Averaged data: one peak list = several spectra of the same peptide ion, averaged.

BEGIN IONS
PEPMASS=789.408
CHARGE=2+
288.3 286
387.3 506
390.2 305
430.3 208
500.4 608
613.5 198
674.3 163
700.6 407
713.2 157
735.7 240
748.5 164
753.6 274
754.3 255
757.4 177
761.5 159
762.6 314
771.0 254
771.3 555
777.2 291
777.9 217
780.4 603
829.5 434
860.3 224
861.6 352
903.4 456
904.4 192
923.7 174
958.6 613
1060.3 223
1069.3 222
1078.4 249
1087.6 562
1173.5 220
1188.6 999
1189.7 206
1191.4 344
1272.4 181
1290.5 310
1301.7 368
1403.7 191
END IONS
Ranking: {"M[Oxidation]ELTEEESLLVIR": "99%"}
Mods: oxidation on M1; Molecular formula: C67H116N16O25S; Calculated mass: 1576.8018 Da; Backbone bonds with an ion: 11 of 12; From protein: Chromatin structure-remodeling complex subunit snf21 (snf21, Q9UTN6); Location: 619-631; Residues whose order the peaks leave open: M1-E2
What each peak is: 288.3 (y2) | 387.3 (y3) | 500.4 (y4) | 613.5 (y5) | 700.6 (y6) | 829.5 (y7) | 958.6 (y8) | 1087.6 (y9) | 1188.6 (y10) | 1301.7 (y11) | 390.2 (b3) | 1078.4 (b9) | 1191.4 (b10) | 1290.5 (b11) | 1403.7 (b12) | 860.3 (b7-H2O) | 1173.5 (b10-H2O) | 780.4 (p-H2O++) | 1189.7 (y10 isotope)

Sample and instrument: Sample: Schizosaccharomyces pombe. The peptide ions were fragmented by CID. Low-resolution MS/MS; allow 0.5 m/z on fragment masses.